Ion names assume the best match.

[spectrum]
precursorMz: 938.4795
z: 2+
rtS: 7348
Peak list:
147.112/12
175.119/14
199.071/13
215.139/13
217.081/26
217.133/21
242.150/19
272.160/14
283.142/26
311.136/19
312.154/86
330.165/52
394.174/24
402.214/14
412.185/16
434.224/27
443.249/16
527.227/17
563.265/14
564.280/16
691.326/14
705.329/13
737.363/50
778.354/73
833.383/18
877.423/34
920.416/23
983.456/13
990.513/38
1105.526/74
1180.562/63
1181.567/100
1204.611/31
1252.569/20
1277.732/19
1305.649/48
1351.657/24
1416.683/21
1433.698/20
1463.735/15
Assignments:
- 147.112: y1
- 199.071: b2-H2O
- 215.139: internal TI
- 217.081: b2
- 242.150: internal LQ
- 312.154: b3-H2O
- 330.165: b3
- 434.224: y4
- 443.249: b4
- 563.265: y5
- 691.326: y6
- 778.354: y7
- 877.423: y8
- 990.513: y9
- 1105.526: y10
- 1204.611: y11
- 1305.649: y12
- 1416.683: y13-NH3
- 1433.698: y13
Top candidate: DTILQTVDLVSQETGEK
ID confidence: near certain, 99%
PTMs: none; Share of listed intensity explained: 54%; Bonds covered: 13 of 16; Source protein: STE20-like serine/threonine-protein kinase (SLK, Q9H2G2); Measured neutral mass: 1874.944 Da

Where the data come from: Sample origin: Homo sapiens. The proteins underwent trypsin digestion. For these measurements the instrument was Q Exactive HF.